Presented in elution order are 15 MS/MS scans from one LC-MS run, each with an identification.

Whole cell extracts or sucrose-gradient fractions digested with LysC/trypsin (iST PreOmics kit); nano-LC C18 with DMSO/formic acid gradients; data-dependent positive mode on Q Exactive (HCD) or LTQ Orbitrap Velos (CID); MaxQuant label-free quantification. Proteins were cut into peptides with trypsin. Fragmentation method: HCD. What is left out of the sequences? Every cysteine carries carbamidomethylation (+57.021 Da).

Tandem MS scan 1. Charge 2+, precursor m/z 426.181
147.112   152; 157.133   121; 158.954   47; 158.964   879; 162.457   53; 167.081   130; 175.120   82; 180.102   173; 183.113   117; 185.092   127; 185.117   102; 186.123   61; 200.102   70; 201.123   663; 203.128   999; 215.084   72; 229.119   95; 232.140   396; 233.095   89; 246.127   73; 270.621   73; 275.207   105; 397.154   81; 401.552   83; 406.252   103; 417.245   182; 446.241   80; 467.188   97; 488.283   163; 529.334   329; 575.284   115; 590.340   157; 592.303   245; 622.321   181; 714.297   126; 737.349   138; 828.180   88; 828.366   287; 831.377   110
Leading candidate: M[Oxidation]EEVDGR
Confidence in the match: strong
Molecular formula: C32H54N10O15S | Monoisotopic mass: 850.3491 Da | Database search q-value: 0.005 | Protein: 30S ribosomal protein S1 (rpsA, Q6MNP5)
Assignments:
232.140  y2
575.284  y5
175.120  y1
446.241  y4

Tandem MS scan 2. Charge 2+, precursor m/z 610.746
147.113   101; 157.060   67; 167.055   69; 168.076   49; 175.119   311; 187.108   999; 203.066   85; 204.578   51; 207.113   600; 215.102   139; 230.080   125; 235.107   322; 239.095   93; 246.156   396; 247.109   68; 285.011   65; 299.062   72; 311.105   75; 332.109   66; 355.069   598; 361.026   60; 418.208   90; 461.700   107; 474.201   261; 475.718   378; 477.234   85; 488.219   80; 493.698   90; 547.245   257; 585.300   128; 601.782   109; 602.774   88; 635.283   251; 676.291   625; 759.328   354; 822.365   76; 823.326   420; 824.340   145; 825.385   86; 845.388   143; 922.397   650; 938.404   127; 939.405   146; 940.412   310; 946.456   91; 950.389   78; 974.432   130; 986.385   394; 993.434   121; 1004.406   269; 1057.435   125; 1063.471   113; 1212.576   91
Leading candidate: YAYM[Oxidation]EENER
Confidence in the match: very strong
Molecular formula: C51H73N13O20S | Monoisotopic mass: 1219.4816 Da | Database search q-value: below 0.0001 | Protein: DNA-directed RNA polymerase subunit beta' (rpoC, Q6MJ10)
Assignments:
676.291  y5
207.113  a2
823.326  y6
986.385  y7
759.328  y6-CH4SO
235.107  b2
175.119  y1
547.245  y4
1057.435  y8
993.434  y8-CH4SO
461.700  y7-CH4SO 2+
493.698  y7 2+
418.208  y3
Another precursor seems to contribute: RIEADMEEAR [z=2] - y2 246.156, b5 585.300, y5 635.283, y8 950.389, y9 1063.471

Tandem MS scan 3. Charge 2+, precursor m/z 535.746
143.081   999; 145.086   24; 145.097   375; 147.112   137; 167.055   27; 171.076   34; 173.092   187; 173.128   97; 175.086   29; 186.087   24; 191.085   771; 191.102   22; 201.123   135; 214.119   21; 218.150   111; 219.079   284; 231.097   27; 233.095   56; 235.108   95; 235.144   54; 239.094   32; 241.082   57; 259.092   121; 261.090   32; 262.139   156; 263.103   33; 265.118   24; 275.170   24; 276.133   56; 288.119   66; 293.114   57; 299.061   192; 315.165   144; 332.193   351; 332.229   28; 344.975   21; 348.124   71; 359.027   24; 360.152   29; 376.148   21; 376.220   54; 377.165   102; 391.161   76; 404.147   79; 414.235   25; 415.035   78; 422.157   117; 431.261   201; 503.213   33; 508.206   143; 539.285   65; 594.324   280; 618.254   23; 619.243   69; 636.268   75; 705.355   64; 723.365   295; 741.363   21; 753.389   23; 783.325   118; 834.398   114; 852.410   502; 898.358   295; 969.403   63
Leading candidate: SMEEYVNAK
Confidence in the match: very strong
Molecular formula: C45H71N11O17S | Monoisotopic mass: 1069.4750 Da | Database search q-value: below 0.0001 | Protein: UDP-N-acetylmuramoylalanine--D-glutamate ligase (murD, Q6MIF8)
Assignments:
191.085  a2
852.410  y7
332.193  y3
723.365  y6
219.079  b2
594.324  y5
431.261  y4
315.165  y3-NH3
147.112  y1
201.123  y2-NH3
259.092  EE internal
422.157  EEY internal
834.398  y7-H2O
218.150  y2
404.147  EEY-H2O internal
348.124  b3
705.355  y6-H2O
241.082  EE-H2O internal
293.114  EY internal
233.095  ME-CO internal
261.090  ME internal
231.097  EE-CO internal
414.235  y4-NH3
186.087  NA internal
265.118  EY-CO internal
214.119  VN internal

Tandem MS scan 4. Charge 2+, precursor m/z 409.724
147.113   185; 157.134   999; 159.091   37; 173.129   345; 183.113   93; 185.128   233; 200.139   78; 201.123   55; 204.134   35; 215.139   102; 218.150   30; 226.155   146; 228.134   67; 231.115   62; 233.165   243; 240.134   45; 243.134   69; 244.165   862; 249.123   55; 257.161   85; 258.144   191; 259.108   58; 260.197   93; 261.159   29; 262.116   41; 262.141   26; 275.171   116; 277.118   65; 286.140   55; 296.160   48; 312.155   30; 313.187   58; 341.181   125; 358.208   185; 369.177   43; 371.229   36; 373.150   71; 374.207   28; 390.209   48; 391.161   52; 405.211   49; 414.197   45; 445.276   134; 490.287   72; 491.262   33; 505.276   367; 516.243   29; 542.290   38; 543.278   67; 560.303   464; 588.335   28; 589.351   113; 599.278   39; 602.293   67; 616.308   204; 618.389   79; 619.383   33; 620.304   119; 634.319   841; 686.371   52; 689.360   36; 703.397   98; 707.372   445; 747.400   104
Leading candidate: ALEFNPK
Confidence in the match: very strong
Molecular formula: C38H59N9O11 | Monoisotopic mass: 817.4334 Da | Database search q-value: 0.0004
Assignments:
157.134  a2
244.165  y2
634.319  y5
505.276  y4
185.128  b2
616.308  y5-H2O
358.208  y3
147.113  y1
226.155  y2-H2O
341.181  y3-NH3
747.400  y6
215.139  LE-CO internal
373.150  EFN-H2O internal
243.134  LE internal
277.118  EF internal
259.108  EF-H2O internal
249.123  EF-CO internal
391.161  EFN internal
296.160  b3-H2O
374.207  y6 2+

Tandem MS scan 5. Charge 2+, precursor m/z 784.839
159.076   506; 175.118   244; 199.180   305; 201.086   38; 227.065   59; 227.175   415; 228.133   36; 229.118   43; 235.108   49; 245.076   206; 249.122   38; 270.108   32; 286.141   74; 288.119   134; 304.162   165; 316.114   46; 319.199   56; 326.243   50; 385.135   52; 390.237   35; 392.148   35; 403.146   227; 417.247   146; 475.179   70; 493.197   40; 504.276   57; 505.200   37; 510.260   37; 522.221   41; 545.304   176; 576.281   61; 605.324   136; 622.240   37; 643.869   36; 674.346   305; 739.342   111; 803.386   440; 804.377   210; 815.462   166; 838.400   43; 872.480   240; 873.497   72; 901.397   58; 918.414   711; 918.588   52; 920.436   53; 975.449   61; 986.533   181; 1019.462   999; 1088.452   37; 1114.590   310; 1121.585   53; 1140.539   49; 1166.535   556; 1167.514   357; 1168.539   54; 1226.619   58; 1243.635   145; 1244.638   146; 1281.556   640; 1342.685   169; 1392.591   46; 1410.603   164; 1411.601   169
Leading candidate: SAEDFTDEEQIER
Confidence in the match: very strong
Molecular formula: C64H97N17O29 | Monoisotopic mass: 1567.6638 Da | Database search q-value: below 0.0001 | Protein: Peptidase (B9G79_12430, A0A1Z3NA32)
Assignments:
1019.462  y8
918.414  y7
1281.556  y10
1166.535  y9
159.076  b2
803.386  y6
674.346  y5
175.118  y1
403.146  b4
245.076  ED internal
545.304  y4
1411.601  y11 M+1
304.162  y2
1410.603  y11
417.247  y3
288.119  b3
227.065  ED-H2O internal
901.397  y7-NH3
385.135  b4-H2O
1392.591  y11-H2O
316.114  AED internal
249.122  FT internal
201.086  AE internal
392.148  EDF internal
270.108  b3-H2O

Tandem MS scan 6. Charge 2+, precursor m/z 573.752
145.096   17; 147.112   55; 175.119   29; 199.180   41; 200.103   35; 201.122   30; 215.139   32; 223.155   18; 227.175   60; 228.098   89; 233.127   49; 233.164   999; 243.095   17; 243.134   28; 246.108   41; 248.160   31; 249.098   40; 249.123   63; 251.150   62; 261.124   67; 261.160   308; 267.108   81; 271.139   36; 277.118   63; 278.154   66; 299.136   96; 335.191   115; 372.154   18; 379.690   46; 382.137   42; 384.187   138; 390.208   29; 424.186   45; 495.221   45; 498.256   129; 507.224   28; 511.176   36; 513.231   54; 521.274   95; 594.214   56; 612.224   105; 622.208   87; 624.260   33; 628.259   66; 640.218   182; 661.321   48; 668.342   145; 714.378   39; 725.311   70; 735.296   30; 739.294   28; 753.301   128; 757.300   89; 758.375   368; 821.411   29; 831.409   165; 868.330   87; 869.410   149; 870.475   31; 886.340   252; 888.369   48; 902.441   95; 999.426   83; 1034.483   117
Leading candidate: FLEEDEHLD
Confidence in the match: very strong
Molecular formula: C50H71N11O20 | Monoisotopic mass: 1145.4877 Da | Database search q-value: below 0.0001 | Protein: Pseudouridylate synthase (rsuA2, Q6MLP0)
Assignments:
233.164  a2
261.160  b2
886.340  y7
384.187  y3
757.300  y6
868.330  y7-H2O
999.426  y8
628.259  y5
513.231  y4
495.221  y4-H2O
382.137  DEH internal
511.176  EDEH internal
390.208  b3
739.294  y6-H2O
Another precursor seems to contribute: SGTAYFGSVMK [z=2] - y1 147.112, b3 246.108, y2 278.154, y5 521.274, y6 668.342, y7 831.409, y8 902.441

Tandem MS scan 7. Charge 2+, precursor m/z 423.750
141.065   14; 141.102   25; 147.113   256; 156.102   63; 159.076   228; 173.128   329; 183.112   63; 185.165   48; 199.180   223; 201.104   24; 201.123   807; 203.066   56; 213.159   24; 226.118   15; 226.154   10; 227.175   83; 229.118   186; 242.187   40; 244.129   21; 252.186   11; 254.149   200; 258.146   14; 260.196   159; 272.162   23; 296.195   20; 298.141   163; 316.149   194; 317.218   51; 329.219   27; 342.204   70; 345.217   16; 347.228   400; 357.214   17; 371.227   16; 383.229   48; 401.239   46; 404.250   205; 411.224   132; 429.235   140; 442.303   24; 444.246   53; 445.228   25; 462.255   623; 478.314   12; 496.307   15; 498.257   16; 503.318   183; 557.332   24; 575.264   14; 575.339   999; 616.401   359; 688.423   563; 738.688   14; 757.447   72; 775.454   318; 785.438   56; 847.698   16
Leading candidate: ASLIDSLK
Confidence in the match: very strong
Molecular formula: C37H67N9O13 | Monoisotopic mass: 845.4858 Da | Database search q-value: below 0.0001 | Protein: Pyridoxal phosphate-dependent aminotransferase (B9G79_07925, A0A1Z3N7P2)
Assignments:
575.339  y5
201.123  SL internal
462.255  y4
688.423  y6
347.228  y3
173.128  SL-CO internal
775.454  y7
147.113  y1
159.076  b2
199.180  LI-CO internal
254.149  b3-H2O
316.149  IDS internal
229.118  ID internal
298.141  IDS-H2O internal
260.196  y2
429.235  SLID internal
227.175  LI internal
757.447  y7-H2O
342.204  LID internal
183.112  SL-H2O internal
203.066  DS internal
444.246  y4-H2O
242.187  y2-H2O
329.219  y3-H2O
445.228  y4-NH3
557.332  y5-H2O
272.162  b3
141.065  b2-H2O

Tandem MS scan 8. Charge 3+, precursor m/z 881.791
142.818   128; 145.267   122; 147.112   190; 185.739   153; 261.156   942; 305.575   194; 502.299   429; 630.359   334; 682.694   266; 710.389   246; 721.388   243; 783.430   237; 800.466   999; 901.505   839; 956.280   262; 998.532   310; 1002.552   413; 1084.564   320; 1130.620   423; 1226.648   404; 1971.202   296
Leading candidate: KVADLNNEISAASAEQTTGIQQINK
Confidence in the match: strong
Molecular formula: C110H187N33O42 | Monoisotopic mass: 2642.3511 Da | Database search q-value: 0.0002 | Protein: Chemotaxis protein (B9G79_15120, A0A1Z3NDL8)
Assignments:
800.466  y7
261.156  y2
901.505  y8
502.299  y4
1130.620  y10
1002.552  y9
1226.648  b12
630.359  y5
1084.564  b10
783.430  y7-NH3
147.112  y1

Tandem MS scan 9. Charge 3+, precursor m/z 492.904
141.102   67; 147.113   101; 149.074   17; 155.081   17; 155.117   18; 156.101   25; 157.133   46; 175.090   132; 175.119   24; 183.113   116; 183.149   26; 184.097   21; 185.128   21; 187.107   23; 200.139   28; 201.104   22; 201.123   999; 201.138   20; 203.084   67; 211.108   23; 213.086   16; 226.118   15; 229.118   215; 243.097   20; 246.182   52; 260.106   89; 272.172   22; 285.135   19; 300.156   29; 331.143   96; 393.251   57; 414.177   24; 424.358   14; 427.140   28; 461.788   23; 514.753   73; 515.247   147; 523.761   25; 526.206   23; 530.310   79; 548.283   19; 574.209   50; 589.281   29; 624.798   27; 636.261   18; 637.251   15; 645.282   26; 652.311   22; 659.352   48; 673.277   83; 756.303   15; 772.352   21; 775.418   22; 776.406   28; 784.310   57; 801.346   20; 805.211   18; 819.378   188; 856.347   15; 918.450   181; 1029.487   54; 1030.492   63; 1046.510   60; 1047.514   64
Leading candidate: DLAMQVCEHFVK
Confidence in the match: very strong
Molecular formula: C64H101N17O19S2 | Monoisotopic mass: 1475.6901 Da | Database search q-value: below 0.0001 | Protein: 2-dehydro-3-deoxyphosphooctonate aldolase (kdsA, P61653)
Assignments:
201.123  a2
229.118  b2
819.378  y6
918.450  y7
515.247  y8-NH3 2+
175.090  AM-CO internal
147.113  y1
331.143  AMQ internal
260.106  MQ internal
530.310  y4
514.753  y8-H2O 2+
203.084  AM internal
1047.514  y8 M+1
1030.492  y8-NH3 M+1
1046.510  y8
393.251  y3
1029.487  y8-NH3
246.182  y2
574.209  CEHF internal
659.352  y5
157.133  LA-CO internal
589.281  y9 2+
300.156  b3
427.140  CEH internal
624.798  y10 2+
523.761  y8 2+
414.177  EHF internal
211.108  b2-H2O
526.206  VCEH internal
185.128  LA internal
285.135  HF internal

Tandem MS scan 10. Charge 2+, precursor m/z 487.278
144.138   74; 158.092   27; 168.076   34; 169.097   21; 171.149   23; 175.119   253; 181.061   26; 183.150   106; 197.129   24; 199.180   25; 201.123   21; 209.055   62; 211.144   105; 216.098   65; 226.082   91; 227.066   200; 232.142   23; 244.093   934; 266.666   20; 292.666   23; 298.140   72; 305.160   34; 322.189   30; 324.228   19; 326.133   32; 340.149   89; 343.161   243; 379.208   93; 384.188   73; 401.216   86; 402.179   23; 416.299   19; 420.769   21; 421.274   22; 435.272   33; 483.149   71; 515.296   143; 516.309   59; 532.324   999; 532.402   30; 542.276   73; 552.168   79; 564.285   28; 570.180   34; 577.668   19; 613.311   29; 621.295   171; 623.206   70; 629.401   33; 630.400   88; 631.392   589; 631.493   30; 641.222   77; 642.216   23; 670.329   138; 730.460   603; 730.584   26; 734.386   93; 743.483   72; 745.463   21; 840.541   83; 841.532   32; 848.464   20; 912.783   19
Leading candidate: DQVVPLFR
Confidence in the match: very strong
Molecular formula: C45H72N12O12 | Monoisotopic mass: 972.5393 Da | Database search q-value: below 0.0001 | Protein: TPM domain-containing protein (B9G79_12720, A0A1Z3NA91)
Assignments:
532.324  y4
244.093  b2
730.460  y6
631.392  y5
175.119  y1
343.161  b3
227.066  b2-NH3
515.296  y4-NH3
183.150  PL-CO internal
211.144  PL internal
226.082  b2-H2O
216.098  a2
305.160  y2-NH3
435.272  y3
326.133  b3-NH3
322.189  y2
158.092  y1-NH3
197.129  VP internal
266.666  y4 2+

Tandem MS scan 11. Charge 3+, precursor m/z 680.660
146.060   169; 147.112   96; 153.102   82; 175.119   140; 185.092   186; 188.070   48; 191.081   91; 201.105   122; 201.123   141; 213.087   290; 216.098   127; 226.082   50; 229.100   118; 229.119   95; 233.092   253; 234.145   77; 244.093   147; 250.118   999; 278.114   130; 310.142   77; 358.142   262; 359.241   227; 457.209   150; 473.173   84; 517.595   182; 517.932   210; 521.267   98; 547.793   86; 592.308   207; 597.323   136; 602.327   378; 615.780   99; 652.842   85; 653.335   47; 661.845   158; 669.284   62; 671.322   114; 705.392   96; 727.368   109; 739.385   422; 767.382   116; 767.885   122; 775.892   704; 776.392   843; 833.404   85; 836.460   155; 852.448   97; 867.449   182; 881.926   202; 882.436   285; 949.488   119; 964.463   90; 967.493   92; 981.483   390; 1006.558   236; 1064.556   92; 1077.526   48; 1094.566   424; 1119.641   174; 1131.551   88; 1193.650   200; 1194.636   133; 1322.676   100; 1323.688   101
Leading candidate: NYPDPMEVLNQHGADALR
Confidence in the match: very strong
Molecular formula: C87H134N26O29S | Monoisotopic mass: 2038.9531 Da | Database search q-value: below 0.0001 | Protein: Isoleucine--tRNA ligase (ileS, Q6MKX0)
Assignments:
250.118  a2
776.392  y14 2+ M+1
775.892  y14 2+
1094.566  y10
739.385  y7
981.483  y9
602.327  y6
213.087  PD internal
882.436  y16 2+ M+1
358.142  b3-NH3
359.241  y3
881.926  y16 2+
1193.650  y11
185.092  PD-CO internal
867.449  y8
661.845  y12 2+
457.209  PMEV internal
244.093  GAD internal
201.123  EV-CO internal
175.119  y1
597.323  y11 2+
278.114  b2
201.105  PM-CO internal
767.885  y14-NH3 2+ M+1
229.100  PM internal
767.382  y14-NH3 2+
727.368  y13 2+
1323.688  y12 M+1
1322.676  y12
229.119  EV internal
964.463  y9-NH3
547.793  y10 2+
833.404  y15 2+
652.842  y12-H2O 2+
473.173  b4-NH3
310.142  PDP internal
1077.526  y10-NH3
653.335  y12-NH3 2+

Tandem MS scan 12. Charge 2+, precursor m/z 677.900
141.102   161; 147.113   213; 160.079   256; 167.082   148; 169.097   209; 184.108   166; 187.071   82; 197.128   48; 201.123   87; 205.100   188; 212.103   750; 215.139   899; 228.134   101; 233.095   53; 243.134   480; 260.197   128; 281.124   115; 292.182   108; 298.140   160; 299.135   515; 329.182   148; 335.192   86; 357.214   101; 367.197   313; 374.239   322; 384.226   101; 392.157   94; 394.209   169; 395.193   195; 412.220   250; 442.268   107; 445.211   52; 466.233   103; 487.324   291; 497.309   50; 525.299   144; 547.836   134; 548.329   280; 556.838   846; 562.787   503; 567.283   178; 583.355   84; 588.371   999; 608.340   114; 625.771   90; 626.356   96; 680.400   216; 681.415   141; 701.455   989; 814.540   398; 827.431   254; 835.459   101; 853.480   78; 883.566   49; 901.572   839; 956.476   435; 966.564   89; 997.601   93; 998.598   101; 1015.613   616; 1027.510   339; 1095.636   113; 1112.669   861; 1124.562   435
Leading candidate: IEPNSLITLNLK
Confidence in the match: very strong
Molecular formula: C61H107N15O19 | Monoisotopic mass: 1353.7868 Da | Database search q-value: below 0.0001
Assignments:
588.371  y5
701.455  y6
215.139  a2
1112.669  y10
556.838  y10 2+
901.572  y8
212.103  PN internal
1015.613  y9
299.135  PNS internal
243.134  b2
814.540  y7
374.239  y3
487.324  y4
548.329  y10-NH3 2+
412.220  PNSL internal
147.113  y1
184.108  PN-CO internal
329.182  TLN internal
547.836  y10-H2O 2+
260.197  y2
281.124  PNS-H2O internal
1095.636  y10-NH3
442.268  ITLN internal
998.598  y9-H2O M+1
228.134  LN internal
357.214  y3-NH3
997.601  y9-H2O
201.123  SL internal
883.566  y8-H2O

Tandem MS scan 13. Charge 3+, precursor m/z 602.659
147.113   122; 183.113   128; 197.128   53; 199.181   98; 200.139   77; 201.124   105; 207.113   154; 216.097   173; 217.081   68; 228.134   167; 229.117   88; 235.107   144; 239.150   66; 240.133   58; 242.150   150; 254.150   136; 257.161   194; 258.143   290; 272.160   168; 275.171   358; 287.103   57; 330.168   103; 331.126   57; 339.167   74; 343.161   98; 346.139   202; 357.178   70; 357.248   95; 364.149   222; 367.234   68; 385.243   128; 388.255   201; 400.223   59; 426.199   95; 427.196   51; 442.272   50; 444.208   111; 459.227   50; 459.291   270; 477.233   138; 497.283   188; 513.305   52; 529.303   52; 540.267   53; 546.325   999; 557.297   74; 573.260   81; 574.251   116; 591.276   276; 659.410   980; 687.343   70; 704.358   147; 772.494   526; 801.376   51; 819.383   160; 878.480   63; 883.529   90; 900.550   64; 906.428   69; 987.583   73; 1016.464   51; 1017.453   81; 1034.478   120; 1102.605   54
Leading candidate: FSELNLDSQLLSAIQK
Confidence in the match: very strong
Molecular formula: C80H132N20O27 | Monoisotopic mass: 1804.9571 Da | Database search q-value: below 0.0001 | Protein: ATP-dependent RNA helicase (B9G79_02180, A0A1Z3N4Q4)
Assignments:
546.325  y5
659.410  y6
772.494  y7
275.171  y2
258.143  y2-NH3
591.276  b5
459.291  y4
364.149  b3
346.139  b3-H2O
388.255  y3
257.161  y2-H2O
216.097  SQ internal
272.160  LSA internal
228.134  LN internal
819.383  b7
207.113  a2
242.150  QL internal
704.358  b6
235.107  b2
477.233  b4
254.150  LSA-H2O internal
183.113  LS-H2O internal
385.243  LLSA internal
147.113  y1
1034.478  b9
574.251  b5-NH3
444.208  SELN internal
201.124  LS internal
330.168  SEL internal
343.161  NLD internal
883.529  y8-NH3
229.117  LD internal
573.260  b5-H2O
1017.453  b9-NH3
200.139  LN-CO internal
339.167  ELN-H2O internal
987.583  y9
357.178  ELN internal
906.428  b8
217.081  SE internal
900.550  y8
331.126  DSQ internal
1102.605  y10
529.303  y5-NH3
1016.464  b9-H2O
801.376  b7-H2O
459.227  b4-H2O

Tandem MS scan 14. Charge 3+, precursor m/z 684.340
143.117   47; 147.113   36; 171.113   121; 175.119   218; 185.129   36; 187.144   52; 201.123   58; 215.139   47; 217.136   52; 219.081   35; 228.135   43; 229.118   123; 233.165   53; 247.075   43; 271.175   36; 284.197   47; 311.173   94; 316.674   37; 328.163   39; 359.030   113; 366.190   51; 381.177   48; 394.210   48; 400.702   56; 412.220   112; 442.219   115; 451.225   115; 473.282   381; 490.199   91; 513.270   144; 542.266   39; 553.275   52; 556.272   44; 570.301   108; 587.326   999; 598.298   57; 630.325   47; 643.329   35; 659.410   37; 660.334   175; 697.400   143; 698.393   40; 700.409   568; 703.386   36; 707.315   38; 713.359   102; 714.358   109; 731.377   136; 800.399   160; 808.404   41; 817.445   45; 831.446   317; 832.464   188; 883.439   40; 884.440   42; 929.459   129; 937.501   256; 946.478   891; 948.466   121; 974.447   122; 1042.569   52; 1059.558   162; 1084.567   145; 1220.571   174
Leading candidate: TPVNTFACTLDMLNGQLR
Confidence in the match: very strong
Molecular formula: C87H143N25O28S2 | Monoisotopic mass: 2049.9976 Da | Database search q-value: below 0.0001 | Protein: Transglycosylase SLT domain-containing protein (B9G79_12635, A0A1Z3NDI1)
Assignments:
587.326  y5
946.478  y8
700.409  y6
473.282  y4
831.446  y7
175.119  y1
660.334  b6
1220.571  b11
1059.558  y9
513.270  b5
731.377  b7
929.459  y8-NH3
229.118  LD internal
974.447  b9-H2O
171.113  a2
412.220  b4
714.358  b7-NH3
570.301  y5-NH3
713.359  b7-H2O
311.173  PVN internal
490.199  CTLD internal
201.123  LD-CO internal
187.144  TL-CO internal
394.210  b4-H2O
630.325  PVNTFA internal
215.139  TL internal
228.135  LN internal
247.075  DM internal
271.175  y2-NH3
219.081  DM-CO internal

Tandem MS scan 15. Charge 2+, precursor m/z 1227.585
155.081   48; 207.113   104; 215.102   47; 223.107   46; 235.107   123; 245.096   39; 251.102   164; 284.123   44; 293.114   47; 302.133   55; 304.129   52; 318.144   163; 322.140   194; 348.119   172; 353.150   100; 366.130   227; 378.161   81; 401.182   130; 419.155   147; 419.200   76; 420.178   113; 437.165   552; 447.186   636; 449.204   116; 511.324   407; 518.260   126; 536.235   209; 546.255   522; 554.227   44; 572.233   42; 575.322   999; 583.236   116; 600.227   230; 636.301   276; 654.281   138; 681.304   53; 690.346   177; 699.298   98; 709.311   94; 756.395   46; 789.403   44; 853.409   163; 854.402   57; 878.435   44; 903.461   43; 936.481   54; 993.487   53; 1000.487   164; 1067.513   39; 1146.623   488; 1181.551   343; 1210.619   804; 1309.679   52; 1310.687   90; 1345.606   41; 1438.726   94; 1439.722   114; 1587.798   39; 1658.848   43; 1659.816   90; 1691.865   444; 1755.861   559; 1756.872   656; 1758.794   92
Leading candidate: VDSYAYPGYEVPIFYDPM[Oxidation]IAK
Confidence in the match: very strong
Molecular formula: C117H164N22O34S | Monoisotopic mass: 2453.1501 Da | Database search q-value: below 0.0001
Assignments:
575.322  y5
1210.619  y10
1756.872  y15 M+1
447.186  b4-H2O
1755.861  y15
437.165  DSYA internal
546.255  PGYEV internal
1146.623  y10-CH4SO
1691.865  y15-CH4SO
511.324  y5-CH4SO
636.301  PIFYD internal
366.130  DSY internal
536.235  b5
322.140  SYA internal
690.346  y6
348.119  DSY-H2O internal
1000.487  y8
853.409  y7
318.144  YPG internal
449.204  GYEV internal
1439.722  y12 M+1
699.298  b6
1438.726  y12
302.133  b3
936.481  y8-CH4SO
1309.679  y11
304.129  SYA-H2O internal
215.102  b2
284.123  b3-H2O
878.435  y15 2+